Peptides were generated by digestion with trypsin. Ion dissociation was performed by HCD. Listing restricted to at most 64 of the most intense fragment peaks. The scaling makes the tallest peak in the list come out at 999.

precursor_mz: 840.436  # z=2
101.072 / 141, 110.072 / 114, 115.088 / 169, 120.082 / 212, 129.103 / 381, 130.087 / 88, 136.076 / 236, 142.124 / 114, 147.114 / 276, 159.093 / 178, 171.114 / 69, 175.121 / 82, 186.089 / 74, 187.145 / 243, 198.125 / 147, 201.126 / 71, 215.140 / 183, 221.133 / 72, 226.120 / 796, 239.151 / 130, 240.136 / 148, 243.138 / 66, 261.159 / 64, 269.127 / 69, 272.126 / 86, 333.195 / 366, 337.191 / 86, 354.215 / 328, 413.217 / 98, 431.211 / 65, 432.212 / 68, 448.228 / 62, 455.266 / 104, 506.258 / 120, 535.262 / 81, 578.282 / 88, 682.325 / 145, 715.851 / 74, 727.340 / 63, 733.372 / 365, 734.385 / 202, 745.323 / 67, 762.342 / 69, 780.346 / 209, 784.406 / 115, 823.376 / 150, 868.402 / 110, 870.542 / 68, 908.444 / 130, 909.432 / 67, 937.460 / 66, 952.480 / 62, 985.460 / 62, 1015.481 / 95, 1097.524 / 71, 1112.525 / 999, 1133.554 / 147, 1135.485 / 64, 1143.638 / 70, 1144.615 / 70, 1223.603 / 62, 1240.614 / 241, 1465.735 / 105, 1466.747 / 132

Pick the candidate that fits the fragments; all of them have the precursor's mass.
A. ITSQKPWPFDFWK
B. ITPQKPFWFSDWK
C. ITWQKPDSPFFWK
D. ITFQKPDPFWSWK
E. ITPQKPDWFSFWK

Candidate B: ITPQKPFWFSDWK.

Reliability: 99%
Assignments: 1112.53 y8, 129.10 y1-H2O, 333.20 y2, 733.37 y11^2+, 354.22 internal-PQK, 147.11 y1, 187.15 a2, 1240.61 y9, 120.08 imm. F, 780.35 internal-PFWFSD, 215.14 b2, 159.09 imm. W, 682.33 y5, 101.07 imm. Q, 1466.75 y11 M+1, 868.40 y6, 1465.74 y11, 455.27 internal-TPQK, 1015.48 y7, 130.09 y1-NH3, 578.28 internal-PFWF, 535.26 y4, 431.21 internal-PFW, 1223.60 y9-NH3, 448.23 y3